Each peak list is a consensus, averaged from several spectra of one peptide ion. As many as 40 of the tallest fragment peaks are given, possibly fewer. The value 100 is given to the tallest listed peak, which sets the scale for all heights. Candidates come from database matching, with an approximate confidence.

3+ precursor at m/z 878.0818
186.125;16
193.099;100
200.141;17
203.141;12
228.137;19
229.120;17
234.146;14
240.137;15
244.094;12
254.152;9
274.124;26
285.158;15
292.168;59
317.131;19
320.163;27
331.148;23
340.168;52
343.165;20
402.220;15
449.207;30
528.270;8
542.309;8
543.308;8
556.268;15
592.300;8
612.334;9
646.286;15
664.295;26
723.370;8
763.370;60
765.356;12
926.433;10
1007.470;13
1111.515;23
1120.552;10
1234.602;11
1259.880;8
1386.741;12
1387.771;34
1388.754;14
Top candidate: LC(+57.02)GVIFDWDKYN(+0.98)LELC(+57.02)EEISK
Est. probability: 0.90
Competing matches: none in contention
Explained intensity: 14% | Backbone bonds with an ion: 8 of 20 | Protein: Inducible lysine decarboxylase (cadA, P0A9H3) | Protein positions: 52-72 | Residues the ladder does not order: L1-C2, V4-I5, F6-K10, Y11-N12, E14-L15, C16-I19, S20-K21
What each peak is: y2 = 234.146 | b2 = 274.124 | b3 = 331.148 | b5 = 543.308 | y6 = 765.356 | y8 = 1007.470 | y9 = 1120.552 | b10 = 1234.602

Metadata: The sample is from Escherichia coli. Ions fragmented via HCD.